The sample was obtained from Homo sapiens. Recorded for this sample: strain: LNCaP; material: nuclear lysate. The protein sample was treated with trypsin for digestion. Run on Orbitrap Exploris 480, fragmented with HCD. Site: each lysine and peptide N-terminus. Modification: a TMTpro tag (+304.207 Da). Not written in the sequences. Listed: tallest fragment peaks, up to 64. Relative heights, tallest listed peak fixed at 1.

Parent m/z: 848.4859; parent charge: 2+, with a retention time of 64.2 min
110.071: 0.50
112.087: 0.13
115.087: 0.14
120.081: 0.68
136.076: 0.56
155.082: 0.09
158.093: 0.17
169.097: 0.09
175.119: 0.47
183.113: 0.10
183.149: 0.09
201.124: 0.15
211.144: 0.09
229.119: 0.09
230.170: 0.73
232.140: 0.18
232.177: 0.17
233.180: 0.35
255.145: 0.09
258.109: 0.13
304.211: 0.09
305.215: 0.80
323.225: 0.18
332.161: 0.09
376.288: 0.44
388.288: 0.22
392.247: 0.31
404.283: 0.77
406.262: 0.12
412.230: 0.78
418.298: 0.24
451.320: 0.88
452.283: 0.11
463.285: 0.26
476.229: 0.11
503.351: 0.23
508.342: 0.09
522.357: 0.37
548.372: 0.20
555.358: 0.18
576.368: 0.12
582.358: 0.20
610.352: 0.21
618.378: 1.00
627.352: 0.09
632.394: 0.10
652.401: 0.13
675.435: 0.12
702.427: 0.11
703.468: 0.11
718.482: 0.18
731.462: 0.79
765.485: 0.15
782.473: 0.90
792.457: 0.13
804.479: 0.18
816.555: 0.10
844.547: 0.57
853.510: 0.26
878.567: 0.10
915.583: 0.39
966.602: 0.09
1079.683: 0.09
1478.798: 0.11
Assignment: SALLDFYMK
Probability: 98%
Formula: C67[13C]14H128N12[15N]4O20S
Mass error: +0.6 ppm
Intensity explained: 24%
From protein: Stalled ribosome sensor GCN1 (GCN1, Q92616)
Organism: Homo sapiens
Precursor neutral mass: 1694.957 Da
Order not shown by the fragments: L4-D5, F6-Y7
Matched peaks:
110.071: 0.50 unassigned
112.087: 0.13 unassigned
115.087: 0.14 unassigned
120.081: 0.68 immonium F
136.076: 0.56 immonium Y
155.082: 0.09 unassigned
158.093: 0.17 unassigned
169.097: 0.09 unassigned
175.119: 0.47 unassigned
183.113: 0.10 unassigned
183.149: 0.09 unassigned
201.124: 0.15 unassigned
211.144: 0.09 unassigned
229.119: 0.09 unassigned
230.170: 0.73 unassigned
232.140: 0.18 unassigned
232.177: 0.17 unassigned
233.180: 0.35 unassigned
255.145: 0.09 unassigned
258.109: 0.13 unassigned
304.211: 0.09 unassigned
305.215: 0.80 intact tag
323.225: 0.18 unassigned
332.161: 0.09 unassigned
376.288: 0.44 unassigned
388.288: 0.22 unassigned
392.247: 0.31 b1
404.283: 0.77 unassigned
406.262: 0.12 unassigned
412.230: 0.78 unassigned
418.298: 0.24 unassigned
451.320: 0.88 y1
452.283: 0.11 unassigned
463.285: 0.26 b2
476.229: 0.11 unassigned
503.351: 0.23 unassigned
508.342: 0.09 unassigned
522.357: 0.37 unassigned
548.372: 0.20 a3
555.358: 0.18 unassigned
576.368: 0.12 b3
582.358: 0.20 y2
610.352: 0.21 unassigned
618.378: 1.00 unassigned
627.352: 0.09 unassigned
632.394: 0.10 unassigned
652.401: 0.13 unassigned
675.435: 0.12 unassigned
702.427: 0.11 unassigned
703.468: 0.11 unassigned
718.482: 0.18 unassigned
731.462: 0.79 unassigned
765.485: 0.15 unassigned
782.473: 0.90 unassigned
792.457: 0.13 unassigned
804.479: 0.18 b5
816.555: 0.10 unassigned
844.547: 0.57 unassigned
853.510: 0.26 unassigned
878.567: 0.10 unassigned
915.583: 0.39 unassigned
966.602: 0.09 unassigned
1079.683: 0.09 unassigned
1478.798: 0.11 unassigned